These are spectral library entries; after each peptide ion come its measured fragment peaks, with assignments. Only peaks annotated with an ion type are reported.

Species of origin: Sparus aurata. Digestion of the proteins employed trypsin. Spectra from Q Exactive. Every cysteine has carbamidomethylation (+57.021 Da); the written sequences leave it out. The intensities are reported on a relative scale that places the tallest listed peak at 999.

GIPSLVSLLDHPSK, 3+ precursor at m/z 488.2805
110.07 <297> imm(H)
129.10 <231> y1-H2O
130.09 <155> y1-NH3
143.12 <999> a2
147.11 <205> y1
157.10 <189> y3-H2O++
171.11 <140> b2
280.16 <201> IPS-H2O internal
298.17 <202> IPS internal
331.20 <293> y3
431.58 <159> y12+++
468.25 <143> y4
583.28 <142> y5
696.36 <190> y6
896.48 <365> y8
995.55 <137> y9
Confidence in the match: 99%

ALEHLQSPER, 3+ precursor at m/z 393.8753
84.04 <110> imm(E-H2O)
86.10 <999> imm(L/I)
101.07 <75> imm(Q)
102.05 <57> imm(E)
110.07 <173> imm(H)
157.13 <180> a2
175.12 <136> y1
185.13 <35> b2
215.14 <93> LE-CO internal
243.13 <45> LE internal
249.10 <103> EH-H2O internal
267.11 <81> EH internal
362.18 <30> LEH-H2O internal
380.19 <57> LEH internal
401.21 <75> y3
433.72 <69> y7++
488.24 <79> y4
616.30 <89> y5
729.38 <99> y6
Confidence in the match: 99%

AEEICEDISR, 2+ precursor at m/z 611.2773
86.10 <999> imm(L/I)
102.05 <328> imm(E)
173.09 <309> a2
175.12 <176> y1
201.09 <435> b2
330.13 <242> b3
375.23 <128> y3
619.30 <123> y5
779.33 <387> y6
892.41 <206> y7
1021.45 <107> y8
Confidence in the match: 99%

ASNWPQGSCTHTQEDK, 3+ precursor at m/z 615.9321
129.10 <226> y1-H2O
130.09 <142> y1-NH3
131.08 <116> a2
133.04 <127> imm(C(cam))
147.11 <222> y1
159.08 <163> b2
159.09 <428> imm(W)
198.12 <110> PQ-CO internal
226.12 <369> PQ internal
255.11 <134> b3-H2O
262.14 <184> y2
273.12 <315> b3
620.29 <175> y5
637.26 <270> y11-NH3++
685.29 <171> y12-H2O++
694.30 <999> y12++
757.34 <112> y6
1162.47 <428> y10
Confidence in the match: 99%